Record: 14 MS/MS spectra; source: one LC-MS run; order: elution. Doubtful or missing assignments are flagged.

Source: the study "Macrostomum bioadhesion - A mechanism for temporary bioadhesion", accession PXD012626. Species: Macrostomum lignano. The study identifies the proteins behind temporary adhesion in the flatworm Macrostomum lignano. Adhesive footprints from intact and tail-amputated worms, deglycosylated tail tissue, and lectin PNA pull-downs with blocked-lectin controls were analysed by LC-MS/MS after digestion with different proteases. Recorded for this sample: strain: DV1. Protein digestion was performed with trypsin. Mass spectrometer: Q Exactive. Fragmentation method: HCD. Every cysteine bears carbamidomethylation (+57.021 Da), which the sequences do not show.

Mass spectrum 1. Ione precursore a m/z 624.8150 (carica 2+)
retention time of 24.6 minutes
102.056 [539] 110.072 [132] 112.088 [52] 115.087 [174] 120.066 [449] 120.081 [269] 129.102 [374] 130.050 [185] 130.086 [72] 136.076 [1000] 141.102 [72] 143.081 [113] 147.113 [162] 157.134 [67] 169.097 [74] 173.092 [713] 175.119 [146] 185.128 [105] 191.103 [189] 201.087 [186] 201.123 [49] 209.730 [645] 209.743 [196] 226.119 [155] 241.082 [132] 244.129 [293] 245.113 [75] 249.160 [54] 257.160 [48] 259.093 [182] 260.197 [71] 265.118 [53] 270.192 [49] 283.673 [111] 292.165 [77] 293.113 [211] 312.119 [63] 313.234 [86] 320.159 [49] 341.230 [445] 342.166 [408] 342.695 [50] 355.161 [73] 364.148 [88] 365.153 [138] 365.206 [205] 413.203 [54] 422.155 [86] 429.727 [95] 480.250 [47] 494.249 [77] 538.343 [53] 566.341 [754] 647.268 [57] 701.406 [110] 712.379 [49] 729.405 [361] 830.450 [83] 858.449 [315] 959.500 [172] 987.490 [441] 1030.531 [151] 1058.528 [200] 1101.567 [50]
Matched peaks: 102.056 -> y1-H2O; 112.088 -> immonium R-NH3; 115.087 -> int AA-CO; 120.066 -> y1; 136.076 -> immonium Y; 141.102 -> int AP-CO; 143.081 -> int AA; 157.134 -> int LA-CO; 169.097 -> int AP; 173.092 -> y2-H2O; 185.128 -> int LA; 191.103 -> y2; 201.087 -> int EA; 226.119 -> int PQ; 241.082 -> int EE-H2O; 244.129 -> y3-H2O; 259.093 -> int EE; 265.118 -> int YE-CO; 270.192 -> b2; 283.673 -> b5 2+; 293.113 -> int YE; 313.234 -> a3; 341.230 -> b3; 365.206 -> b6 2+; 422.155 -> int YEE; 429.727 -> b7 2+; 494.249 -> b8 2+; 538.343 -> a5; 566.341 -> b5; 647.268 -> int PQYEE; 701.406 -> a6; 712.379 -> b6-NH3; 729.405 -> b6; 830.450 -> a7; 858.449 -> b7; 959.500 -> a8; 987.490 -> b8; 1030.531 -> a9; 1058.528 -> b9
ID: RLAPQYEEAAT
P(correct): 0.99
Precursor mass error: +0.7 ppm; Specificity: one end was not made by the enzyme

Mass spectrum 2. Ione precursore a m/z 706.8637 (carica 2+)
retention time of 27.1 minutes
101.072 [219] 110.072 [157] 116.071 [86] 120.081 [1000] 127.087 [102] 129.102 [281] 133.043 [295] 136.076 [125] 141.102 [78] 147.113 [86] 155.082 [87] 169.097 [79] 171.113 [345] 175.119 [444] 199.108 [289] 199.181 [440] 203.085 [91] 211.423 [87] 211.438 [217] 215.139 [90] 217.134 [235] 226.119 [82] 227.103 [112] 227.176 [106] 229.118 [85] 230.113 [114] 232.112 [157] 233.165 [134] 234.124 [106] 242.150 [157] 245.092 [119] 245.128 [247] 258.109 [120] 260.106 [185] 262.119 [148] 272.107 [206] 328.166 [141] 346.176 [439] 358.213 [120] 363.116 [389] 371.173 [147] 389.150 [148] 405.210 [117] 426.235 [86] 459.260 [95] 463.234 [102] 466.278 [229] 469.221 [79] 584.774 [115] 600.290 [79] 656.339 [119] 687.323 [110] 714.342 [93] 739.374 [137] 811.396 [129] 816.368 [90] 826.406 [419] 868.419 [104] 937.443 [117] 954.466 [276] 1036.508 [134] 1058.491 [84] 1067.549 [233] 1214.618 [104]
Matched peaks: 101.072 -> immonium Q; 110.072 -> immonium H; 129.102 -> y1-H2O; 147.113 -> y1; 199.181 -> a2; 227.176 -> b2; 463.234 -> y5; 584.774 -> y11-H2O 2+; 600.290 -> y6; 687.323 -> y7; 816.368 -> y8; 1058.491 -> y10
ID: LIQEIESHGGMAK
P(correct): 0.90
Precursor mass error: -0.1 ppm
Apparently also in the isolation window: TPFLQSGTDYKR, charge 2, m/z 706.86; its peaks: 175.119 -> y1; 199.108 -> b2; 346.176 -> b3; 459.260 -> b4; 466.278 -> y3; 739.374 -> y6; 826.406 -> y7; 954.466 -> y8; 1067.549 -> y9; 1214.618 -> y10

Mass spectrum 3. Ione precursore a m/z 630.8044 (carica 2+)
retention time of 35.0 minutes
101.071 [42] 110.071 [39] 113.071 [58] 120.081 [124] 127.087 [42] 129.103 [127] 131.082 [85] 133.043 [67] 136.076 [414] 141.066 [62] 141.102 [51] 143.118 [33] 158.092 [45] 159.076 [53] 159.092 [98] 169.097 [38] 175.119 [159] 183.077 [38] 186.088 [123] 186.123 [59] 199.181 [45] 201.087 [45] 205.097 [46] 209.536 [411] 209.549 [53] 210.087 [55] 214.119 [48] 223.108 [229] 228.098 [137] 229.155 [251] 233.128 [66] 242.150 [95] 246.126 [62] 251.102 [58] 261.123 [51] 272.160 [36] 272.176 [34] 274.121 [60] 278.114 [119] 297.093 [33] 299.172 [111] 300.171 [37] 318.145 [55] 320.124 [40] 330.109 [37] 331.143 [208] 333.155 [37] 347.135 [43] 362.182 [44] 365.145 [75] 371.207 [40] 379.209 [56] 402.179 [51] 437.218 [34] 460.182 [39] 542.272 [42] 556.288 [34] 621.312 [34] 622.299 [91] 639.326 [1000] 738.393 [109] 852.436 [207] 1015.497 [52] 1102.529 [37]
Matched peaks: 120.081 -> immonium F; 131.082 -> a2; 136.076 -> immonium Y; 141.066 -> b2-H2O; 158.092 -> y1-NH3; 159.076 -> b2; 175.119 -> y1; 186.123 -> int NV-CO; 205.097 -> int GF; 214.119 -> int NV; 223.108 -> int SY-CO; 228.098 -> b3-H2O; 233.128 -> int PY-CO; 251.102 -> int SY; 261.123 -> int PY; 278.114 -> int YN; 318.145 -> int PYG; 347.135 -> int SYN-H2O; 362.182 -> y3-NH3; 365.145 -> int SYN; 379.209 -> y3; 542.272 -> y4; 639.326 -> y5; 738.393 -> y6; 852.436 -> y7; 1015.497 -> y8; 1102.529 -> y9
ID: ASSYNVPYGFR
P(correct): 0.99
Precursor mass error: +0.6 ppm; Specificity: one end was not made by the enzyme

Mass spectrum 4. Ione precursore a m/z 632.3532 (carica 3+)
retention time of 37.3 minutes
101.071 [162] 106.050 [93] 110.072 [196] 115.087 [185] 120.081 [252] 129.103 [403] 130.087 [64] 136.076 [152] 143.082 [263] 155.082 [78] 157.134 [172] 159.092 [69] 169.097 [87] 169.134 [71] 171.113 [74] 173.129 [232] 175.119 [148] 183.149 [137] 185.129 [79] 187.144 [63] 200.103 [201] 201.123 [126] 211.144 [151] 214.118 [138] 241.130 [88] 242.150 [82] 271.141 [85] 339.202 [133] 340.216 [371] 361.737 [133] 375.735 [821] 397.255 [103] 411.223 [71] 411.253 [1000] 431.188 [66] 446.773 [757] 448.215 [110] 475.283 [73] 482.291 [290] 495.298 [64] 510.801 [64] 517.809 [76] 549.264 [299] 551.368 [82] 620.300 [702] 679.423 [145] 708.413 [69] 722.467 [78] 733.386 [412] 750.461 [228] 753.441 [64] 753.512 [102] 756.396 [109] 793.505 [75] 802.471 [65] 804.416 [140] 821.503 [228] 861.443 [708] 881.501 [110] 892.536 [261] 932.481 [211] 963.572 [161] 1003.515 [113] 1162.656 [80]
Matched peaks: 101.071 -> immonium Q; 106.050 -> y1; 115.087 -> int AA-CO; 143.082 -> int AA; 157.134 -> a2; 183.149 -> int PL-CO; 185.129 -> b2; 200.103 -> int QA; 211.144 -> int PL; 214.118 -> int AAA; 242.150 -> int LQ; 271.141 -> int QAA; 339.202 -> int PLQ; 340.216 -> b6 2+; 375.735 -> b7 2+; 411.253 -> b8 2+; 431.188 -> y4-NH3; 446.773 -> b9 2+; 448.215 -> y4; 482.291 -> b10 2+; 517.809 -> b11 2+; 549.264 -> y5; 551.368 -> b5; 620.300 -> y6; 679.423 -> b6; 722.467 -> a7; 733.386 -> y7; 750.461 -> b7; 793.505 -> a8; 802.471 -> b17 2+; 804.416 -> y8; 821.503 -> b8; 861.443 -> y9; 892.536 -> b9; 932.481 -> y10; 963.572 -> b10; 1003.515 -> y11; 1162.656 -> b13
ID: LARPLQAAAAAGALATRGES
P(correct): 0.99
Precursor mass error: -0.4 ppm; Specificity: one end was not made by the enzyme

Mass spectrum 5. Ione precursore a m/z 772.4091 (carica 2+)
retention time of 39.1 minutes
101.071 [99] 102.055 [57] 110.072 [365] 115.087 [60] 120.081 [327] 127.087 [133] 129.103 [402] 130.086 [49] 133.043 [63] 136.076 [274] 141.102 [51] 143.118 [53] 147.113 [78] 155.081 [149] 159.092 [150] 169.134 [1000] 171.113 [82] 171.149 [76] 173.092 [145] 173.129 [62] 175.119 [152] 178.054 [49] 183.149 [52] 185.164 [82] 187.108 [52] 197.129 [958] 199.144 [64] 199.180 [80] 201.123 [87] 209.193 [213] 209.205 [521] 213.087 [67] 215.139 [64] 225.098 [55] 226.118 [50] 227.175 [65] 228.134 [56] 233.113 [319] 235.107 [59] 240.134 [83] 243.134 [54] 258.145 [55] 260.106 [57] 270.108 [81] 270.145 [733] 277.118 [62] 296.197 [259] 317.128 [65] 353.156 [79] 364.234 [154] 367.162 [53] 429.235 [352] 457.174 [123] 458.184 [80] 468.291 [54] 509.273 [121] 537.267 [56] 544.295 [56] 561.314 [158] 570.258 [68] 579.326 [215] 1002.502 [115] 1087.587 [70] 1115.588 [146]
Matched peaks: 101.071 -> immonium Q; 110.072 -> immonium H; 199.180 -> a2; 227.175 -> b2; 233.113 -> y2; 364.234 -> b3; 429.235 -> y4; 561.314 -> b5-H2O; 579.326 -> b5; 1002.502 -> b10; 1087.587 -> a11; 1115.588 -> b11
ID: LLHSQPGPDGIPVVD
P(correct): 0.85
Next best: none of these, probability 0.15
Precursor mass error: -0.4 ppm; Specificity: one end was not made by the enzyme

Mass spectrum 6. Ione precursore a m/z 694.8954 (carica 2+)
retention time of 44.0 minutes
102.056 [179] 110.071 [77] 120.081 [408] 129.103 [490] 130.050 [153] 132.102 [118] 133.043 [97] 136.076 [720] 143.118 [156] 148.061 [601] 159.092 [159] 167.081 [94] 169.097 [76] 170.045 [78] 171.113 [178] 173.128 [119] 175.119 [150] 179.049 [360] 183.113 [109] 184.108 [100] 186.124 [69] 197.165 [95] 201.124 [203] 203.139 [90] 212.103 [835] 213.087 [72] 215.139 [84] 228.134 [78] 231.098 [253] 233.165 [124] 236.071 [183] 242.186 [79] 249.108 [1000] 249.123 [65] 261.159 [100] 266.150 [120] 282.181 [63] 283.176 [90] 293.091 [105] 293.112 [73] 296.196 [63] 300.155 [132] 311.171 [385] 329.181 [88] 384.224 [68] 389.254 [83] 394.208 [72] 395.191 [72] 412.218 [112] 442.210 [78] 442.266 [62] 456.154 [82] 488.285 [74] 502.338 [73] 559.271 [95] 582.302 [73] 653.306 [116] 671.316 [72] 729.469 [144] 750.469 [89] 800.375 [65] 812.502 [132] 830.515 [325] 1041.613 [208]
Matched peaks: 102.056 -> immonium E; 120.081 -> immonium F; 130.050 -> y1-H2O; 148.061 -> y1; 228.134 -> int IGG; 231.098 -> y2-H2O; 242.186 -> b2; 249.108 -> y2; 311.171 -> int PNV; 329.181 -> int GGLT; 389.254 -> b3; 412.218 -> int TPNV; 502.338 -> b4; 559.271 -> y5; 729.469 -> b7; 812.502 -> b8-H2O; 830.515 -> b8; 1041.613 -> b10
ID: KLFIGGLTPNVTE
P(correct): 0.99
Precursor mass error: +3.7 ppm; Specificity: one end was not made by the enzyme

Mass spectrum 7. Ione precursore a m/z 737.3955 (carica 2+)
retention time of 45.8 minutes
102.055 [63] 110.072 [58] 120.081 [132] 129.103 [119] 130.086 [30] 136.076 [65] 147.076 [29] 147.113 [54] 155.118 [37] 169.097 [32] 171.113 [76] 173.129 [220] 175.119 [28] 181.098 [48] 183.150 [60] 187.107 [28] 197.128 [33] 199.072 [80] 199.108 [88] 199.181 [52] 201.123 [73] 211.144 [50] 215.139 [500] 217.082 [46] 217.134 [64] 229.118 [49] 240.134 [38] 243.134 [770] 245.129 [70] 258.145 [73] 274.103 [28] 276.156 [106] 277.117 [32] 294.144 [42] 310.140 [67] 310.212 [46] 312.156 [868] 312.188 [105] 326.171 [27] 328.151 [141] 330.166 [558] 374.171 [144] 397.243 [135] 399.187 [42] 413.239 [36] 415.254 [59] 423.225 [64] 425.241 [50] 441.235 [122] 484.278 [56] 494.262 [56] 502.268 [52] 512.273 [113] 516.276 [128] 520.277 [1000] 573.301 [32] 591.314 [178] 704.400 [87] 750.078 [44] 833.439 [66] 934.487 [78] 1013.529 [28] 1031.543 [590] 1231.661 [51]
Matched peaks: 102.055 -> immonium E; 120.081 -> immonium F; 129.103 -> y1-H2O; 130.086 -> y1-NH3; 147.113 -> y1; 169.097 -> int AP; 171.113 -> int PT-CO; 173.129 -> int SI-CO; 181.098 -> int PT-H2O; 183.150 -> int IP-CO; 199.072 -> int ES-H2O; 199.108 -> int PT; 201.123 -> int SI; 211.144 -> int IP; 215.139 -> a2; 217.082 -> int ES; 217.134 -> int PF-CO; 243.134 -> b2; 245.129 -> int PF; 258.145 -> y2-H2O; 276.156 -> y2; 277.117 -> int FE; 310.140 -> int PTE-H2O; 312.156 -> b3-H2O; 328.151 -> int PTE; 330.166 -> b3; 374.171 -> int PFE; 423.225 -> y3; 425.241 -> b4-H2O; 441.235 -> int IPTE; 502.268 -> y4-H2O; 512.273 -> int PTELA; 516.276 -> y9 2+; 520.277 -> y4; 573.301 -> y5-H2O; 591.314 -> y5; 704.400 -> y6; 833.439 -> y7; 934.487 -> y8; 1013.529 -> y9-H2O; 1031.543 -> y9; 1231.661 -> y11
ID: LESIPTELAPFEK
P(correct): 0.99
Precursor mass error: +0.1 ppm; Specificity: one end was not made by the enzyme

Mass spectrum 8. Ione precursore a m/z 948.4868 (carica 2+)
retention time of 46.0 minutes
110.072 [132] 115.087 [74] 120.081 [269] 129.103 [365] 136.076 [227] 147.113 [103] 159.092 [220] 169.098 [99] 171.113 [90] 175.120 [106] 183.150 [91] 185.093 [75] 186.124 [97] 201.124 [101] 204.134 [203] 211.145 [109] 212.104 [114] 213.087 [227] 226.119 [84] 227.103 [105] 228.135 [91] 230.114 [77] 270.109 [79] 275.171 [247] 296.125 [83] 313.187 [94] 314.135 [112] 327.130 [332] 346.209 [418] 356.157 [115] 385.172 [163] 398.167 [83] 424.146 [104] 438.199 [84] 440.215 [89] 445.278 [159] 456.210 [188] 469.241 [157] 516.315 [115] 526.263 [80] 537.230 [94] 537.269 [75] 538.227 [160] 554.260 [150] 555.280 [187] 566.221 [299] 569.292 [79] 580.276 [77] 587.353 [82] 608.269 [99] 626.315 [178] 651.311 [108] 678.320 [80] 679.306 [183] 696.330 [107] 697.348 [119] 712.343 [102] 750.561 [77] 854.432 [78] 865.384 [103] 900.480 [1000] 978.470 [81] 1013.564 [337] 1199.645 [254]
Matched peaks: 115.087 -> a2; 129.103 -> y1-H2O; 147.113 -> y1; 159.092 -> immonium W; 171.113 -> int AV; 183.150 -> int LP-CO; 185.093 -> int PS; 186.124 -> y2-H2O; 204.134 -> y2; 211.145 -> int LP; 212.104 -> int GGP; 213.087 -> int PD; 228.135 -> int NL; 270.109 -> int GPD; 275.171 -> y3; 296.125 -> int PSE-H2O; 313.187 -> int AAVA; 314.135 -> int PSE; 327.130 -> int PDN; 346.209 -> y4; 385.172 -> int PSEA; 440.215 -> int PDNL; 445.278 -> y5; 456.210 -> int PSEAA; 516.315 -> y6; 555.280 -> int PSEAAV; 566.221 -> b7-NH3; 587.353 -> y7; 678.320 -> b8-H2O; 679.306 -> b8-NH3; 696.330 -> b8; 865.384 -> b9-NH3; 900.480 -> y10; 978.470 -> b10-NH3; 1013.564 -> y11; 1199.645 -> y12
ID: AAGGPDNLWLPSEAAVAAGK picked at isotope +1
P(correct): 0.99

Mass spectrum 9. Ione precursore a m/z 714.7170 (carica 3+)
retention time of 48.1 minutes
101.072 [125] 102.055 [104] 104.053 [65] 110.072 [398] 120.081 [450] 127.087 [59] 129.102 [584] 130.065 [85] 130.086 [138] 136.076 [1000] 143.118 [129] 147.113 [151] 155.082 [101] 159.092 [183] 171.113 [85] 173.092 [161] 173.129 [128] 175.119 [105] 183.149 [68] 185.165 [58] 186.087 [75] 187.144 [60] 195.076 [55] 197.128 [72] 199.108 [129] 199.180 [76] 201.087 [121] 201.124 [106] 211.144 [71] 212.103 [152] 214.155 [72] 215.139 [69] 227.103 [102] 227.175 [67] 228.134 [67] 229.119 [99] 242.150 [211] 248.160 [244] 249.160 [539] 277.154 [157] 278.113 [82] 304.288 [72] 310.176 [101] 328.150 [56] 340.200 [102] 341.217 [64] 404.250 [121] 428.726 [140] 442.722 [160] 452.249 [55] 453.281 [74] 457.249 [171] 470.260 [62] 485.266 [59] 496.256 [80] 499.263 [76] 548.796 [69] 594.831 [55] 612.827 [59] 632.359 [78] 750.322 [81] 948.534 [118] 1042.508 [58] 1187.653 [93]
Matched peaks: 101.072 -> immonium Q; 110.072 -> immonium H; 120.081 -> immonium F; 129.102 -> y1-H2O; 130.086 -> y1-NH3; 147.113 -> y1; 159.092 -> immonium W; 199.108 -> b2-NH3; 248.160 -> y2; 404.250 -> y4; 442.722 -> b7 2+; 499.263 -> b8 2+; 548.796 -> b9 2+; 632.359 -> y6
ID: KSFQQQHLVQ[+0.9840]WVLDGVTK
P(correct): 0.60
Next best: KSFQQQHLVQWVLDGVTK picked at isotope +1, probability 0.25; none of these, probability 0.15
Either deamidation, or the instrument picked a heavier isotope.

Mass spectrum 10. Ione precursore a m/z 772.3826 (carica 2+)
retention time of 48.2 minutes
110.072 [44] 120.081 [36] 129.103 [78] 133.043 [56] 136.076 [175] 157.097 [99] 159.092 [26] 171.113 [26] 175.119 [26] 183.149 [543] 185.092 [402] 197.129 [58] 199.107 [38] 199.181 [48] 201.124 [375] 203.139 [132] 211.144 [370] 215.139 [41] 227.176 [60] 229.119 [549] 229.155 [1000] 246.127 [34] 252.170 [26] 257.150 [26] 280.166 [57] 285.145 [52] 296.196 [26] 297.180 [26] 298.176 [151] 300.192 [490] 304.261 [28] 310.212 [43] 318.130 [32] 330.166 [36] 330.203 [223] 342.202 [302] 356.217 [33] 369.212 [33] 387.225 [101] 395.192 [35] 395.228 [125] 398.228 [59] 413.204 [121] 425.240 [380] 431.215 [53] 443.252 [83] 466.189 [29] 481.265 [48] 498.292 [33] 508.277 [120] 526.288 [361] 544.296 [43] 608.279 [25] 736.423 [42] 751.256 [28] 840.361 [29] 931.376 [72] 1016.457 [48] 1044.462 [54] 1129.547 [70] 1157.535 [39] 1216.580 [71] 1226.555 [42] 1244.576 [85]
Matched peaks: 133.043 -> immonium C(cam); 136.076 -> immonium Y; 203.139 -> y2; 300.192 -> y3; 369.212 -> y4-H2O; 387.225 -> y4; 466.189 -> b8 2+; 608.279 -> b6; 931.376 -> b8; 1044.462 -> b9; 1129.547 -> a10; 1157.535 -> b10; 1216.580 -> a11; 1226.555 -> b11-H2O; 1244.576 -> b11
ID: SRGSGYYCLLSPLA
P(correct): 0.85
Next best: none of these, probability 0.15
Precursor mass error: +0.4 ppm; Specificity: one end was not made by the enzyme

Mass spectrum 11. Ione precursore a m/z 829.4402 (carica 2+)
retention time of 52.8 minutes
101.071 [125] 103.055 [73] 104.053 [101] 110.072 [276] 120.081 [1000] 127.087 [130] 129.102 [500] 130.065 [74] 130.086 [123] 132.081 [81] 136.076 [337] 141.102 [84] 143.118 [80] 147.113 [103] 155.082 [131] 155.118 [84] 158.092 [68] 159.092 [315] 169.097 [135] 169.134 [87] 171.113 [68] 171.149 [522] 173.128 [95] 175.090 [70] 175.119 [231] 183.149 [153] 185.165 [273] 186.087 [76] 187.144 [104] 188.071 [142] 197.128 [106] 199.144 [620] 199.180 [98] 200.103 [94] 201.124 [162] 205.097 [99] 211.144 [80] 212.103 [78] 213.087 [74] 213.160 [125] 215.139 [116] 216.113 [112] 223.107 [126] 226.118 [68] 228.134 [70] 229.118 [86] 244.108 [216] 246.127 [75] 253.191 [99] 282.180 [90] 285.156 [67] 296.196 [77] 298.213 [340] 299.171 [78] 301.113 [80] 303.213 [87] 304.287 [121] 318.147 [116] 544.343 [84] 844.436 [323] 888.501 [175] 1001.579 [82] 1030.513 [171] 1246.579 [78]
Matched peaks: 101.071 -> immonium Q; 104.053 -> immonium M; 158.092 -> y1-NH3; 159.092 -> immonium W; 171.149 -> a2; 175.119 -> y1; 199.144 -> b2; 298.213 -> b3; 844.436 -> y7; 1030.513 -> y8; 1246.579 -> y10
ID: VVVLTDWPMAEQLR picked at isotope +1
P(correct): 0.70
Next best: none of these, probability 0.30

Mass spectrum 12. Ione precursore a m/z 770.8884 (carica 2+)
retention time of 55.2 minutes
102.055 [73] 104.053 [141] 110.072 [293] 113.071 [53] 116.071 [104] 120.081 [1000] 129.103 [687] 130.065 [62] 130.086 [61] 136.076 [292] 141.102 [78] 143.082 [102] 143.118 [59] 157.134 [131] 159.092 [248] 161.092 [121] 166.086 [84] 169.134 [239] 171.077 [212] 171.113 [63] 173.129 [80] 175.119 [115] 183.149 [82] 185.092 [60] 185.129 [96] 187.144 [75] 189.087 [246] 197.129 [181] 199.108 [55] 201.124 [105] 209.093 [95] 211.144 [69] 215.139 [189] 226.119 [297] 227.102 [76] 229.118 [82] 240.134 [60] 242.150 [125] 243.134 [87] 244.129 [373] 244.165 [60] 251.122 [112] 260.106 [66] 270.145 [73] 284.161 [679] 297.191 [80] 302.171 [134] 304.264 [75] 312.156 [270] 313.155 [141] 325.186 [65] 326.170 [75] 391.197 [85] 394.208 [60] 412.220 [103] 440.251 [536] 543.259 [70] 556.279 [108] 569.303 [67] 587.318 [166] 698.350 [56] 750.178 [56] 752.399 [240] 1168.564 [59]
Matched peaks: 102.055 -> immonium E; 104.053 -> immonium M; 120.081 -> immonium F; 161.092 -> a2; 166.086 -> y1; 171.077 -> b2-H2O; 189.087 -> b2; 242.150 -> int LAG; 260.106 -> int AGM; 284.161 -> b3-H2O; 302.171 -> b3; 312.156 -> int PVD; 313.155 -> y2; 326.170 -> int VEP; 391.197 -> int DKF; 412.220 -> b5-H2O; 440.251 -> int PVDK; 543.259 -> b6-H2O; 556.279 -> y4; 587.318 -> int PVDKF; 752.399 -> y6; 1168.564 -> y10
ID: STLAGMVEPVDKFF
P(correct): 0.99
Precursor mass error: -1.3 ppm; Specificity: one end was not made by the enzyme

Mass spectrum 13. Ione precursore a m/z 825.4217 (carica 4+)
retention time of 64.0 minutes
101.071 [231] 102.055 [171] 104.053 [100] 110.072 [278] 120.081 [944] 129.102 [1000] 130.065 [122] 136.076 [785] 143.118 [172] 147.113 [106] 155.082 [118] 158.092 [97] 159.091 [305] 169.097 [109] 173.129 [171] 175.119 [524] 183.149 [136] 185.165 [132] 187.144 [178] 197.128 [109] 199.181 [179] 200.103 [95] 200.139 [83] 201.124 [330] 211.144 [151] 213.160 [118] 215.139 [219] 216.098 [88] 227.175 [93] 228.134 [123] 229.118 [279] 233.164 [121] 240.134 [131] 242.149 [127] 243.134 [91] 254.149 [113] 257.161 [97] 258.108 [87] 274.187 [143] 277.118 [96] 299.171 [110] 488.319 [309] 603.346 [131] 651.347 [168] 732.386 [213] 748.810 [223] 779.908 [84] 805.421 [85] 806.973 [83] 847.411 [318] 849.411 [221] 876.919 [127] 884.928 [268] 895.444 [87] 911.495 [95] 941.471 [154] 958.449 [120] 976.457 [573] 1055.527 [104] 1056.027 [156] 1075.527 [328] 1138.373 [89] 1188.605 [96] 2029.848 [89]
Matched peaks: 101.071 -> immonium Q; 102.055 -> immonium E; 120.081 -> immonium F; 136.076 -> immonium Y; 158.092 -> y1-NH3; 175.119 -> y1; 185.165 -> int LV-CO; 187.144 -> int TL-CO; 197.128 -> int TL-H2O; 199.181 -> int LI-CO; 201.124 -> int ID-CO; 213.160 -> int LV; 215.139 -> int TL; 227.175 -> int LI; 229.118 -> int ID; 233.164 -> a2; 257.161 -> y2-NH3; 258.108 -> int EQ; 274.187 -> y2; 299.171 -> int NAL; 488.319 -> y4; 603.346 -> y5; 651.347 -> b5; 732.386 -> y6; 847.411 -> y7; 849.411 -> b14 2+; 884.928 -> b15 2+; 941.471 -> b16 2+; 958.449 -> y8-H2O; 976.457 -> y8; 1055.527 -> b18 2+; 1056.027 -> b18 2+ iso1; 1075.527 -> y9; 1188.605 -> y10
ID: LFKDFPDEQKTAYNALIDLVEDEDTLVR picked at isotope +1
P(correct): 0.90

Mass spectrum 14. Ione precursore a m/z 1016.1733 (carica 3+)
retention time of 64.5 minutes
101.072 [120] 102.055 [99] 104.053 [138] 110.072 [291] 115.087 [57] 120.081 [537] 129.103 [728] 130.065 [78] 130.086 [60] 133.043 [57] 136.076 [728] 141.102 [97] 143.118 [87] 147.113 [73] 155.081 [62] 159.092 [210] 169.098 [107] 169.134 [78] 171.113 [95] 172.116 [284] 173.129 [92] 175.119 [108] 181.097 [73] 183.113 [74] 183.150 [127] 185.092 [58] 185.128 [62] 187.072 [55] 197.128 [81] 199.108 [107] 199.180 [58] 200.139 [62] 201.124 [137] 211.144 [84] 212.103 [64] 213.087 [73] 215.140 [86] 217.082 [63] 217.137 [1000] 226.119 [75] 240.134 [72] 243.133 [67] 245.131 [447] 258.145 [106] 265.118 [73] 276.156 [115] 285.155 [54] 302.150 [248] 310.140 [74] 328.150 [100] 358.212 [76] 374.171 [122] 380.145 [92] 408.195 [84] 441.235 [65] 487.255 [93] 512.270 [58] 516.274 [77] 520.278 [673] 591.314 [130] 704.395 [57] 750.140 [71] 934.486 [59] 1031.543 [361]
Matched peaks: 102.055 -> immonium E; 104.053 -> immonium M; 120.081 -> immonium F; 129.103 -> y1-H2O; 130.086 -> y1-NH3; 136.076 -> immonium Y; 141.102 -> int AP-CO; 143.118 -> int GL-CO; 147.113 -> y1; 169.098 -> int AP; 171.113 -> int GL; 173.129 -> int SI-CO; 181.097 -> int PT-H2O; 183.113 -> int SI-H2O; 183.150 -> int IP-CO; 185.128 -> int LA; 199.108 -> int PT; 201.124 -> int SI; 211.144 -> int IP; 215.140 -> int LE-CO; 217.082 -> int TD; 217.137 -> a2; 243.133 -> int LE; 245.131 -> b2; 258.145 -> y2-H2O; 265.118 -> int YT; 276.156 -> y2; 310.140 -> int PTE-H2O; 328.150 -> int PTE; 358.212 -> int PFL; 374.171 -> int PFE; 380.145 -> int YTD; 408.195 -> b3; 441.235 -> int IPTE; 487.255 -> int PFLE; 512.270 -> int PTELA; 516.274 -> y9 2+; 520.278 -> y4; 591.314 -> y5; 704.395 -> y6; 934.486 -> y8; 1031.543 -> y9
ID: MIYTDYEN[+0.9840]GLKPFLESIPTELAPFEK
P(correct): 0.85
Next best: none of these, probability 0.15
Precursor mass error: +1.6 ppm